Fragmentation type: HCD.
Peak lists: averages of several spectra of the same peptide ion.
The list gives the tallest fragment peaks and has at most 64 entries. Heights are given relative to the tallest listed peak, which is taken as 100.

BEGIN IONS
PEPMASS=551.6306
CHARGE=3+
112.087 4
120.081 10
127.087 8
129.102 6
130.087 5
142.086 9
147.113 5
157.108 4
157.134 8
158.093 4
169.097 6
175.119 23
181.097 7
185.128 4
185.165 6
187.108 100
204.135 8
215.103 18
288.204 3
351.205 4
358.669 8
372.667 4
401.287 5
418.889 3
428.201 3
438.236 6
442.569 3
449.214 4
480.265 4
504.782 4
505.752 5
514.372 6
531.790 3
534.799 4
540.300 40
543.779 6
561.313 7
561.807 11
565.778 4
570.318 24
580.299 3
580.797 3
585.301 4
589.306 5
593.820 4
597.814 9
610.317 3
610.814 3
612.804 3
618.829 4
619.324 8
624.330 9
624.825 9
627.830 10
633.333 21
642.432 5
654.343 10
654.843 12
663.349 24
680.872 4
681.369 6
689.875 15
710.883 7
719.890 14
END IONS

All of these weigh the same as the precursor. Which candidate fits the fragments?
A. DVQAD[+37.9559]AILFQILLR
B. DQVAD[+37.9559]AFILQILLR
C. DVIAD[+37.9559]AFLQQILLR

(C)
Series b and y, matched ions: 7 for A, 5 for B and 9 for C.

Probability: 99%
Fragment ions: {"112.087": "immonium R-NH3", "120.081": "immonium F", "157.108": "y1-H2O", "157.134": "int(IA-CO)", "158.093": "y1-NH3", "175.119": "y1", "185.128": "int(IA)", "187.108": "a2", "215.103": "b2", "288.204": "y2", "401.287": "y3", "442.569": "y11+++", "480.265": "y12+++", "514.372": "y4", "618.829": "y10-H2O++", "619.324": "y10-NH3++", "627.830": "y10++", "642.432": "y5", "654.343": "y11-H2O++", "654.843": "y11-NH3++", "663.349": "y11++", "710.883": "y12-H2O++", "719.890": "y12++"}